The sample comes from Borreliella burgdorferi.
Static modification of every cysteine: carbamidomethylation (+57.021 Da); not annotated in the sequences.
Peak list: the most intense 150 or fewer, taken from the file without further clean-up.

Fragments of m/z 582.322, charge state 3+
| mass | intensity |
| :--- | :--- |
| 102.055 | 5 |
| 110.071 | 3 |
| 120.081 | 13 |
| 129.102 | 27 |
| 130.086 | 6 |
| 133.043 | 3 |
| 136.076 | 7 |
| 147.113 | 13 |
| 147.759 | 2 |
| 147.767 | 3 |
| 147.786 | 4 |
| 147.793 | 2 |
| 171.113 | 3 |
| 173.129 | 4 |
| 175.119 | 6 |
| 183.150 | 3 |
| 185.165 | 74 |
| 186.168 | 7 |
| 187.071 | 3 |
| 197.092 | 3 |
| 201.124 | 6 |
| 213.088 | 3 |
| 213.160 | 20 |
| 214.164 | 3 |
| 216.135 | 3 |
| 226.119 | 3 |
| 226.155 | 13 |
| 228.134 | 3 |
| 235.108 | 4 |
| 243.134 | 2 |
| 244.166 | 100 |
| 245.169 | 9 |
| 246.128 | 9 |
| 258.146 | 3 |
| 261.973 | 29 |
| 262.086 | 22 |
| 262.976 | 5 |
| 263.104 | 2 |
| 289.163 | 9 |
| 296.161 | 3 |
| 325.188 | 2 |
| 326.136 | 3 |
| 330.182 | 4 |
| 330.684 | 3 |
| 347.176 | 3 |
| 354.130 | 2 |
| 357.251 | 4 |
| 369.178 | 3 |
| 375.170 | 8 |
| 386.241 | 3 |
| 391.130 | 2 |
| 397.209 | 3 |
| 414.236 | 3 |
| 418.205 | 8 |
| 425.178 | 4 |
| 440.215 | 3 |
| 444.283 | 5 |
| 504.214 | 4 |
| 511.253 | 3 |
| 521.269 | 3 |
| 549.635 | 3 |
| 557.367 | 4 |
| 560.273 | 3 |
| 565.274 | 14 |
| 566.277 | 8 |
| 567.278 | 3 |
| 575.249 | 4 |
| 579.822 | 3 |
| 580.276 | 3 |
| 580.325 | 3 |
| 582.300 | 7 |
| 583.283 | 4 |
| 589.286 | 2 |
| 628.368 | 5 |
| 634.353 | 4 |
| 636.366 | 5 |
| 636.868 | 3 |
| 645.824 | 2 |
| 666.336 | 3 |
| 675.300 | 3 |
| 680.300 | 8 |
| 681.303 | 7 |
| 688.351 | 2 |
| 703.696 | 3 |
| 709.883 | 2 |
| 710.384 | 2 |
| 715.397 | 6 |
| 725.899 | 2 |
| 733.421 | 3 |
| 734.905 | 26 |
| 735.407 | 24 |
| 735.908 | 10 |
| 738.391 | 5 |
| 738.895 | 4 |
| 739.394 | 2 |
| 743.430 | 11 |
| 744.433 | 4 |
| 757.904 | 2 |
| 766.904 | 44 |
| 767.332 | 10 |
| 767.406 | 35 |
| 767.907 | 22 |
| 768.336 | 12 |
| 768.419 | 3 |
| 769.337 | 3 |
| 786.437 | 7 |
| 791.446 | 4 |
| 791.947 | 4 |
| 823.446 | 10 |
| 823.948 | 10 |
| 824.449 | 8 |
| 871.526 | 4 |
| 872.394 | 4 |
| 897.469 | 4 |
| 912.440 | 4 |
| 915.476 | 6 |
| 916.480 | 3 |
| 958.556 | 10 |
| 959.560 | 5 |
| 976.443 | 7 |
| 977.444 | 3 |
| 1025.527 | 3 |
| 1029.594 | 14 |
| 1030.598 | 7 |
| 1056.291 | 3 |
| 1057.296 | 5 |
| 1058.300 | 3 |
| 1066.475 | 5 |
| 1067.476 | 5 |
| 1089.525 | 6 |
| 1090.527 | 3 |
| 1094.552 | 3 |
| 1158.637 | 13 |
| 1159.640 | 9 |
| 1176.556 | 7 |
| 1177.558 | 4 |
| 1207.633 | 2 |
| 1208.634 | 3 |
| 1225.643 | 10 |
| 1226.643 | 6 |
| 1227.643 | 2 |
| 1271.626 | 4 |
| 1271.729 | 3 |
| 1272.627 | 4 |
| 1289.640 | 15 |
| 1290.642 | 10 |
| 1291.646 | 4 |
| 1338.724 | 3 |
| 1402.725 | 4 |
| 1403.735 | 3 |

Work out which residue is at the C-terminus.
That is lysine (K).

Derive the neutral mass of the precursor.
The value is 1743.944 Da, the product of (m/z − 1.00728) and 3.

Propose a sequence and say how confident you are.
VLGGM[Oxidation]IEASKGEISIPK, 99%

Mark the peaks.
y2 at 244.166; a2 at 185.165; y15 2+ at 766.904; y15 2+ isotope at 767.406; y1-H2O at 129.102; y15-CH4SO 2+ at 734.905; y15-CH4SO 2+ isotope at 735.407; y15 2+ 2nd isotope at 767.907; internal GGM[Oxidation] at 262.086; b2 at 213.160; y10 at 1029.594; y1 at 147.113; y11 at 1158.637; y2-H2O at 226.155; y7 at 743.430; y16 2+ at 823.446; y16 2+ isotope at 823.948; y9 at 958.556; y15-CH4SO 2+ 2nd isotope at 735.908; y2 isotope at 245.169; y11 isotope at 1159.640; internal LGGM[Oxidation] at 375.170; y16 2+ 2nd isotope at 824.449; a2 isotope at 186.168; y10 isotope at 1030.598; y1-NH3 at 130.086; internal IS at 201.124; y4 at 444.283; imm(E) at 102.055; y12 2+ at 636.366; y9 isotope at 959.560; y14 2+ at 738.391; y14 2+ isotope at 738.895; internal IS-CO at 173.129; y5 at 557.367; y16-CH4SO 2+ at 791.446; y8 at 871.526; y16-CH4SO 2+ isotope at 791.947; y7 isotope at 744.433; y3 at 357.251; y11 2+ at 579.822; internal LGG at 228.134; y15 2+ 3rd isotope at 768.419; internal LG at 171.113; y12 at 1271.729; y12 2+ isotope at 636.868; b11-H2O 2+ at 521.269; internal SK at 216.135; b2 isotope at 214.164; internal GE at 187.071; y11 2+ isotope at 580.325; y13 2+ at 709.883; y15-H2O 2+ at 757.904; y13 2+ isotope at 710.384; y14 2+ 2nd isotope at 739.394; internal IE at 243.134

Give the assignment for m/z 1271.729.
mz=1271.729; ion=y12; description=the last 12 residues (IEASKGEISIPK), charge 1+